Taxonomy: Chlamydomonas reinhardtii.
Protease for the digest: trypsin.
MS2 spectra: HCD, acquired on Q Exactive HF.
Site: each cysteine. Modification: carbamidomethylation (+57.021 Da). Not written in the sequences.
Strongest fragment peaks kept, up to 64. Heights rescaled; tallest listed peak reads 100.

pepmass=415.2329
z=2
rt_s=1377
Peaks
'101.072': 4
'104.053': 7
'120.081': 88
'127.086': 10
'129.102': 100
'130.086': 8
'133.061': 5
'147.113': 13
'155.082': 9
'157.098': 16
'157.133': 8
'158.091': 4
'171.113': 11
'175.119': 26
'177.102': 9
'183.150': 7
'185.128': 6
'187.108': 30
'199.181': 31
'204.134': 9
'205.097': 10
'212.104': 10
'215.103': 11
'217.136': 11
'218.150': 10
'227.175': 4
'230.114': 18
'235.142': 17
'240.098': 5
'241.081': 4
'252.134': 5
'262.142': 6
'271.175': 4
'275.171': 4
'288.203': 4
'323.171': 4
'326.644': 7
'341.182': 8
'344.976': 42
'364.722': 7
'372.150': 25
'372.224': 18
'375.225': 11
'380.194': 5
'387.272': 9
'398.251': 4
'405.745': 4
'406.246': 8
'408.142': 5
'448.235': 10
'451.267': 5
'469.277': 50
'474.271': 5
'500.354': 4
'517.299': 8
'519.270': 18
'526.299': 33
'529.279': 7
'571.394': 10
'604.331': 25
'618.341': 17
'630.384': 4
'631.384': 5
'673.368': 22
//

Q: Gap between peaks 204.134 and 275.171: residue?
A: The distance between the peaks is 71.037, which fits the residue mass of alanine (A), 71.037.

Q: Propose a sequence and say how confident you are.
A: GVFGPPAGK (confidence 0.99)

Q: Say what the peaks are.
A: 120.081 F immonium, 127.086 int. GP-CO, 129.102 a2, 130.086 y1-NH3, 147.113 y1, 155.082 int. GP, 157.098 b2, 177.102 int. FG-CO, 187.108 y2-NH3, 204.134 y2, 205.097 int. FG, 235.142 y5++, 252.134 int. GPP, 275.171 y3, 323.171 int. GPPA, 372.224 y4, 469.277 y5, 526.299 y6, 673.368 y7

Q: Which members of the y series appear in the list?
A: y1, y2, y3, y4, y5, y6 and y7.

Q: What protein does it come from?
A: Uncharacterized protein (CHLRE_09g392282v5, A0A2K3DE97), residues 2175 to 2183.